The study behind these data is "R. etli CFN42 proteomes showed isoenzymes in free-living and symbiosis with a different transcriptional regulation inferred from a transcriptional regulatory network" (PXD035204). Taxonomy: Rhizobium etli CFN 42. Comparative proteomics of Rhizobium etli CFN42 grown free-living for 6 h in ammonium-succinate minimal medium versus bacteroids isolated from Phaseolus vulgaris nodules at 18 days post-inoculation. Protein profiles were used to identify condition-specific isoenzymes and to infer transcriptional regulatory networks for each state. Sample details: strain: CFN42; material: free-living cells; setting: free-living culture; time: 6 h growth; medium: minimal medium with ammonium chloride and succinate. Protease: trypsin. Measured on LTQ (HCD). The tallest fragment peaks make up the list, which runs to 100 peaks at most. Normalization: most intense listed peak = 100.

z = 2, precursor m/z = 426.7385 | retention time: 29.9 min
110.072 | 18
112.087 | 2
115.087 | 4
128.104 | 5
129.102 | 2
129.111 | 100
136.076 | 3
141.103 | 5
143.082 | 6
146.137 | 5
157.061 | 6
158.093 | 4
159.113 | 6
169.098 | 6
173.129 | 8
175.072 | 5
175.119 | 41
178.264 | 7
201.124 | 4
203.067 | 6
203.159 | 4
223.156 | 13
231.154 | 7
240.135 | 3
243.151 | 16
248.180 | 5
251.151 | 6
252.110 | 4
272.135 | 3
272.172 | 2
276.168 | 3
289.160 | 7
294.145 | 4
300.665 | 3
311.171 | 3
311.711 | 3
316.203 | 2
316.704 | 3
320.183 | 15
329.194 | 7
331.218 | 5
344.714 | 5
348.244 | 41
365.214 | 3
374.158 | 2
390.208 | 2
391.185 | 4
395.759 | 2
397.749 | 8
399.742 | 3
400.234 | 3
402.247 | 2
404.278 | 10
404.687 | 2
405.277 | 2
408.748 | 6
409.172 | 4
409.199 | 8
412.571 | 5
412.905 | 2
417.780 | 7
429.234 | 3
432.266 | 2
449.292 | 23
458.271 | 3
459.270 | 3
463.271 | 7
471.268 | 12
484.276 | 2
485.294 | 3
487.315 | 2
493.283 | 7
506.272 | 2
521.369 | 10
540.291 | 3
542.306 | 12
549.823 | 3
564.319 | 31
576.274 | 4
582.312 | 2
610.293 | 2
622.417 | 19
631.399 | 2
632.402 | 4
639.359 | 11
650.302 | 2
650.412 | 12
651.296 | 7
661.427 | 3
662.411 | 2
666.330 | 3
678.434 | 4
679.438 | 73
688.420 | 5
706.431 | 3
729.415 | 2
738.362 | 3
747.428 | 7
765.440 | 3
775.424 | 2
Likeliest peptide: AAAPAAAPGR
Confidence in the match: 0.99
Modified residues: none
Formula: C36H61N13O11
Calculated monoisotopic mass: 851.4613 Da
Explained intensity: 15%
Bond coverage: 7 of 9
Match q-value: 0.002
Protein match: Biotin carboxyl carrier protein of acetyl-CoA carboxylase (accBch, Q2K925)
Location: 70-79
Observed mass: 851.462 Da
Peptide ends: one end was not made by the enzyme
Residues whose order the peaks leave open: P8-G9
Fragment assignments: imm(R-NH3) at 112.087 | a2 at 115.087 | b2 at 143.082 | y1-NH3 at 158.093 | y1 at 175.119 | b4 at 311.171 | y7²⁺ at 320.183 | y3 at 329.194 | y4 at 400.234 | y5 at 471.268 | b7-H2O at 506.272 | y6 at 542.306 | y7 at 639.359